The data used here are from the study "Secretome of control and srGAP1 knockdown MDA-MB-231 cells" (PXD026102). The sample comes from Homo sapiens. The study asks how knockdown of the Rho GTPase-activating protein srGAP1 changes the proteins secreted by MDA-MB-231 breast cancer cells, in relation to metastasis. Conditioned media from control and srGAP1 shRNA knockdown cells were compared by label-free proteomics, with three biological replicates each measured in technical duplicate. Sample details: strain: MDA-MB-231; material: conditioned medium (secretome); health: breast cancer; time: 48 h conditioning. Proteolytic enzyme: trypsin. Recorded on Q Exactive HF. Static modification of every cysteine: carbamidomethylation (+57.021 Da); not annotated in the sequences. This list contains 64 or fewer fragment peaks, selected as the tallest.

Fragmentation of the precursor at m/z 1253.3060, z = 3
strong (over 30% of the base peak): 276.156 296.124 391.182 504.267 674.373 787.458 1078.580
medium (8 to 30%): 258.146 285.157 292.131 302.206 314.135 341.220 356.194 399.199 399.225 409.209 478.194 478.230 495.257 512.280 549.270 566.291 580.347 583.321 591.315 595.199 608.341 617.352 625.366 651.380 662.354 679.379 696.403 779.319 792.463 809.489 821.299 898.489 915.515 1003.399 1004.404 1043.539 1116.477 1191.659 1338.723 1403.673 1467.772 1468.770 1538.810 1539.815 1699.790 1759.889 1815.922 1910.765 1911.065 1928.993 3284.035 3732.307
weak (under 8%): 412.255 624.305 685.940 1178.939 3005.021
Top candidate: INLNGIAIGDGYSDPESIIGGYAEFLYQIGLLDEK
Chance of being right: 99%
Chemical formula: C171H261N39O56
Monoisotopic mass: 3756.8774 Da
Backbone bonds with an ion: 20 of 34
Order not fixed by the main ion series: I1-L3, N4-G5, G9-D14, P15-I18, G20-Y22, E34-K35
Explained peaks:
| m/z | ion |
|---|---|
| 258.146 | y2-18 |
| 276.156 | y2 |
| 285.157 | int(LNG) |
| 292.131 | int(YQ) |
| 296.124 | int(PES-18) |
| 314.135 | int(PES) |
| 341.220 | b3 |
| 356.194 | int(NGIA) |
| 391.182 | y3 |
| 399.199 | int(NLNG) |
| 399.225 | int(GLLD) |
| 412.255 | int(QIGL) |
| 495.257 | b5-17 |
| 504.267 | y4 |
| 512.280 | b5 |
| 608.341 | b6-17 |
| 617.352 | y5 |
| 625.366 | b6 |
| 674.373 | y6 |
| 679.379 | b7-17 |
| 696.403 | b7 |
| 787.458 | y7 |
| 792.463 | b8-17 |
| 809.489 | b8 |
| 898.489 | y8-17 |
| 915.515 | y8 |
| 1078.580 | y9 |
| 1191.659 | y10 |
| 1338.723 | y11 |
| 1403.673 | b14 |
| 1467.772 | y12 |
| 1468.770 | y12 iso1 |
| 1538.810 | y13 |
| 1539.815 | y13 iso1 |
| 1699.790 | b17-17 |
| 1815.922 | y16 |
| 1928.993 | y17 |